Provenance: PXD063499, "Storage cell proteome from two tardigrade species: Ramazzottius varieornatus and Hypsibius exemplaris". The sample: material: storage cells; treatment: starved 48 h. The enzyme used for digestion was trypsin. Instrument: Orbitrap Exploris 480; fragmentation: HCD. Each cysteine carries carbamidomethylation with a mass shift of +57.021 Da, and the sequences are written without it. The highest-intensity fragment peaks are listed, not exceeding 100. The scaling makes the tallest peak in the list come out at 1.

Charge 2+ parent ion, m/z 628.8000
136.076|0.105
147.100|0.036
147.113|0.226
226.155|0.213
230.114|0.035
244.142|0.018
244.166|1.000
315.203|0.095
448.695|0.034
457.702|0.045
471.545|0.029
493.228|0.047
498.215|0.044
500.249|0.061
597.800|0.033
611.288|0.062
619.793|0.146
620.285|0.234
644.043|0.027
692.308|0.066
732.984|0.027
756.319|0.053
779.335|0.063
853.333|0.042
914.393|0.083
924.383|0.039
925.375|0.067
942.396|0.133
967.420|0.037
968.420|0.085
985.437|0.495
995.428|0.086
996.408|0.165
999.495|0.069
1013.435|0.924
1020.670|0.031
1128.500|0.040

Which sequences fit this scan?
1. QEYRDSYAPK - very high, 99%

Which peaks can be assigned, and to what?
136.076 Y immonium
147.113 y1+
226.155 y2-H2O+
230.114 a2+
244.166 y2+
315.203 y3+
498.215 b8-H2O++
500.249 y8++
619.793 p-H2O++
620.285 p-NH3++
692.308 b5+
779.335 b6+
924.383 b7-H2O+
925.375 b7-NH3+
942.396 b7+
985.437 a8+
995.428 b8-H2O+
996.408 b8-NH3+
999.495 y8+
1013.435 b8+

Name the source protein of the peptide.
Uncharacterized protein (RvY_17139-4, A0A1D1W1J5, Ramazzottius varieornatus), residues 189 to 198.

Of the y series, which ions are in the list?
y1, y2, y3 and y8.

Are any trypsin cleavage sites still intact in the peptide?
After R4; 1 in total.

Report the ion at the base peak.
m/z: 244.166 | Ion: y2+ | Description: the last 2 residues (PK), charge 1+